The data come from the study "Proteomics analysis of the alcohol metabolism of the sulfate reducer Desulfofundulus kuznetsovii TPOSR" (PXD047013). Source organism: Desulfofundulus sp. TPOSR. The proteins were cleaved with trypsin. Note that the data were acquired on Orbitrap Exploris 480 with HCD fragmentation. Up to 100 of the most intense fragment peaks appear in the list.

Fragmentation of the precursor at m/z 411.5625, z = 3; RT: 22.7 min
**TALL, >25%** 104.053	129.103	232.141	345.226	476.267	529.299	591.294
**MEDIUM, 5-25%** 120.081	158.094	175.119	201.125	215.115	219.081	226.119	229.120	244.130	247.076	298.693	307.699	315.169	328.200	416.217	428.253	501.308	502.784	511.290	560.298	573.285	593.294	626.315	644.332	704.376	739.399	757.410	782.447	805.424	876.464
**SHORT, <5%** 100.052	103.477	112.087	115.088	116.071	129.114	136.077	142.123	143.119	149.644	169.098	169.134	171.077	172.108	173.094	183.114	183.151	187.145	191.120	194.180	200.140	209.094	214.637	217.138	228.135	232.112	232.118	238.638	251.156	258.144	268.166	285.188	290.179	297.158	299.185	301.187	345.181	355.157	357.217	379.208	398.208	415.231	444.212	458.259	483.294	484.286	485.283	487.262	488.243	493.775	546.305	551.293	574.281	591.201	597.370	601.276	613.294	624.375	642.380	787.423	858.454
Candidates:
* LDKATIDMLGR: confident
Chemical formula: C52H93N15O17S | Calculated mass: 1231.6595 Da | Error: +5.0 ppm | Bonds covered: 10 of 10 | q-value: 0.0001 | Source protein: Chaperonin GroEL (groEL, A0A1M6E6S5) | Neutral mass: 1231.666 Da | Order not fixed by the main ion series: none
Assigned peaks: y5 (591.29), y3 (345.23), y4 (476.27), y2 (232.14), b5 (529.30), imm. M (104.05), y8 (876.46), b7 (757.41), y7 (805.42), y1 (175.12), b5-H2O (511.29), y2-NH3 (215.12), y6 (704.38), int. DK (244.13), a5 (501.31), int. DM-CO (219.08), b4 (428.25), int. DM (247.08), y10 2+ (560.30), int. DKA (315.17), b2 (229.12), a2 (201.13), y5-H2O (573.29), y3-NH3 (328.20), int. DKAT (416.22), y1-NH3 (158.09), y9 2+ (502.78), b7-H2O (739.40), int. AT (173.09), b3 (357.22), y8-H2O (858.45), y10-H2O 2+ (551.29), b6-H2O (624.38), y9-H2O 2+ (493.78), b7 2+ (379.21), y7-H2O (787.42), b6 (642.38), y4-H2O (458.26), int. KAT (301.19), y4 2+ (238.64), imm. R (129.11), imm. R-NH3 (112.09), int. KA (200.14)